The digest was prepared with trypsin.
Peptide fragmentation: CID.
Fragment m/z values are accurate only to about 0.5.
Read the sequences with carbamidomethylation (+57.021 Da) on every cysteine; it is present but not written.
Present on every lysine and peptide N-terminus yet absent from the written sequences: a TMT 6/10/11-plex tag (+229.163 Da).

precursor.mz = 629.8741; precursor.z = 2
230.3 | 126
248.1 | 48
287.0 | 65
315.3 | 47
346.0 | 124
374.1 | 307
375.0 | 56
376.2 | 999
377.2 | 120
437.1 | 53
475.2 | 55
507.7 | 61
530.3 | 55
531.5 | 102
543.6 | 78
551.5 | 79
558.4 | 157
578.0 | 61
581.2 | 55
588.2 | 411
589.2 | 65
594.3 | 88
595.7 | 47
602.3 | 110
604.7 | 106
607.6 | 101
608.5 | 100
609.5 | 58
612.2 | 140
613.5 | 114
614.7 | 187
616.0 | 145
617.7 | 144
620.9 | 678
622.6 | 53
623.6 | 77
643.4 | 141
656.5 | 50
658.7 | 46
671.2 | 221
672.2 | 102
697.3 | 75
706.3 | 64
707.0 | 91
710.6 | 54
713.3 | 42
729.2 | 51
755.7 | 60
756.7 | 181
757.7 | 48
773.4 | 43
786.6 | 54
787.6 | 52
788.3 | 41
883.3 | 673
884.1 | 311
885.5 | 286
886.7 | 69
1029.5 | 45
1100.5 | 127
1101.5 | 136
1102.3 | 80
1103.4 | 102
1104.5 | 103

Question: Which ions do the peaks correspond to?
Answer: 376.2 -> y(1), 588.2 -> y(3), 788.3 -> y(5), 885.5 -> y(6), 287.0 -> b(1), 374.1 -> b(2), 558.4 -> b(4), 671.2 -> b(5), 883.3 -> b(7), 346.0 -> a(2), 530.3 -> a(4), 620.9 -> p-H2O++, 375.0 -> b(2) 13C, 377.2 -> y(1) 13C, 589.2 -> y(3) 13C, 672.2 -> b(5) 13C, 884.1 -> b(7) 13C, 886.7 -> y(6) 13C

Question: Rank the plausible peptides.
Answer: GSPSLPDK
P(correct): 95%

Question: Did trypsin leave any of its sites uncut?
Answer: None were missed.

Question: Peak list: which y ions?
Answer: y1, y3, y5 and y6.